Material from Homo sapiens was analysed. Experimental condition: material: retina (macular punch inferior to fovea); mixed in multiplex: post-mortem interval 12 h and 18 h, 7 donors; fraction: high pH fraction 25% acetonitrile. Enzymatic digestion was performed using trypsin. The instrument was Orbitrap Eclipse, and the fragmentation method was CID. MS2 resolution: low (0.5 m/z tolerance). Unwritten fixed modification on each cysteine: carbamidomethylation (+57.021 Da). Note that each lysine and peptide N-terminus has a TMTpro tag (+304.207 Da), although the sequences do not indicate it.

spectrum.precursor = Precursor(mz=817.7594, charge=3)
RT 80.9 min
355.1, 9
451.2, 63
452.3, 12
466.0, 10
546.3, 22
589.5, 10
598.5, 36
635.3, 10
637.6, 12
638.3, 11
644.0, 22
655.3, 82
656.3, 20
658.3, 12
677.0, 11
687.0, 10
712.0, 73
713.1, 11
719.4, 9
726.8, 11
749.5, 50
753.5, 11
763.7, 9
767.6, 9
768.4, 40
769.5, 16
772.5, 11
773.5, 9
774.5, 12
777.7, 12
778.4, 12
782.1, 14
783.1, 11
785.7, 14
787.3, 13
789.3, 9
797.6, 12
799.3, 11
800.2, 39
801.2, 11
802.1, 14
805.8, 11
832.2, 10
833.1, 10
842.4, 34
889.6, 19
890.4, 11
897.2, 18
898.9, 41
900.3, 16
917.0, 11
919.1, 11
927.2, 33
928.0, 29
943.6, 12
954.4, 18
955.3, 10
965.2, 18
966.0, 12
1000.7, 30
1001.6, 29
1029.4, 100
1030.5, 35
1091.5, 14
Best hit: GLYDFEPENQGELGFK (very strong, 99%)
Precursor mass error: -2.1 ppm | Share of listed intensity explained: 54% | Cleavages seen: 8 of 15 | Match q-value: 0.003 | Source protein: Endophilin-A3 (SH3GL3, Q99963) | Location: 292-307 | Observed mass: 2450.256 Da
Peak assignments: 451.2 [y1] | 452.3 [y1 M+1] | 598.5 [y2] | 655.3 [y3] | 656.3 [y3 M+1] | 712.0 [y10^2] | 749.5 [b10^2] | 753.5 [b4] | 768.4 [y4] | 769.5 [y4 M+1] | 842.4 [b12^2] | 898.9 [b13^2] | 900.3 [b5] | 927.2 [b14^2] | 954.4 [y6] | 955.3 [y6 M+1] | 1000.7 [b15^2] | 1029.4 [b6] | 1030.5 [b6 M+1]